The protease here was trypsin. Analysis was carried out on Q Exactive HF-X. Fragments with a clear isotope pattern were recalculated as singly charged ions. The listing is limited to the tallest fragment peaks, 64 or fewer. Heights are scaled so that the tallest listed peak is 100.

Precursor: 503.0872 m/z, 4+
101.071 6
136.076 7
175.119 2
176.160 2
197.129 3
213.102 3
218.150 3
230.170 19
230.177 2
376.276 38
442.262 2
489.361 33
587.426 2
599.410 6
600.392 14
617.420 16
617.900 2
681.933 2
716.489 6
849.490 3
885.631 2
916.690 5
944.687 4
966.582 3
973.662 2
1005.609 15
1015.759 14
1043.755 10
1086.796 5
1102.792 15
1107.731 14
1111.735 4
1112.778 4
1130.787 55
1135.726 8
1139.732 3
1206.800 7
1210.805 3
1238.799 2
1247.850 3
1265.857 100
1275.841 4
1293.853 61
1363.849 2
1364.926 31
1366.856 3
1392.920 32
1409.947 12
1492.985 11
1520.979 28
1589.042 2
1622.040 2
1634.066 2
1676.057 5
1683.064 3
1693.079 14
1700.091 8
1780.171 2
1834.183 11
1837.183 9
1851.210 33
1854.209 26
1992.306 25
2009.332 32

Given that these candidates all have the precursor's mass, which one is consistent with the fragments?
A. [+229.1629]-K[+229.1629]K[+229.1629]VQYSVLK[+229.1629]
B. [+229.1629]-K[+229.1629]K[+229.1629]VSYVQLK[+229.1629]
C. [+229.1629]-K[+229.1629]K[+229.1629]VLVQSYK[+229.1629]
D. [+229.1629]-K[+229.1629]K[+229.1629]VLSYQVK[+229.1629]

The answer is B. b and y ions matched in the spectrum: 8 for A, 13 for B, 6 for C and 6 for D.

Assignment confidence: confident, 99%
Identified fragments: immonium Q 101.071, immonium Y 136.076, whole tag 230.170, y1 376.276, y2 489.361, b1 587.426, y3-H2O 599.410, y3-NH3 600.392, y3 617.420, y4 716.489, a2 916.690, b2 944.687, y6 966.582, a3 1015.759, b3 1043.755, a4 1102.792, b4-H2O 1112.778, b4 1130.787, a5 1265.857, b5-H2O 1275.841, b5 1293.853, a6 1364.926, b6 1392.920, a7 1492.985, b7 1520.979, b8 1634.066, prec 2009.332